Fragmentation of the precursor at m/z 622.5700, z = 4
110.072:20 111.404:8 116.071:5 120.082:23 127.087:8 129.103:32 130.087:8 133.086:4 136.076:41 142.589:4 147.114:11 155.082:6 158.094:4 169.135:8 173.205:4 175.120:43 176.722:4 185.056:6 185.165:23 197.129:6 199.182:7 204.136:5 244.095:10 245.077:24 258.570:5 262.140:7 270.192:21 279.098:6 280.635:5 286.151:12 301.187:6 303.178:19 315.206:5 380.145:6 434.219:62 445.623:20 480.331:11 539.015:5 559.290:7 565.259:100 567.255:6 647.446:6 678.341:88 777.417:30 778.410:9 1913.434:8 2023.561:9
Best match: RIPIHNEDITYDELVLMMQR via the M+1 peak
Match confidence: strong, 90%
Calculated mass: 2485.2458 Da | Backbone bonds with an ion: 8 of 19 | Source protein: Protein TFG (TFG, Q92734) | Protein positions: 23-42 | Species: Homo sapiens | Neutral mass: 2486.251 Da (M+1 peak) | Residues the ladder does not order: R1-I2, P3-I4, H5-L14
Ions assigned: imm(H) = 110.07, b2-17^2 = 127.09, imm(Y) = 136.08, y1-17 = 158.09, y1 = 175.12, NE internal = 244.10, ED internal = 245.08, b2 = 270.19, YD internal = 279.10, y2-17 = 286.15, y2 = 303.18, TYD internal = 380.15, y3 = 434.22, b4 = 480.33, y4 = 565.26, y5 = 678.34, y6 = 777.42

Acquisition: The sample was sourced from Homo sapiens. Proteolytic enzyme: trypsin. The fragments were produced by HCD.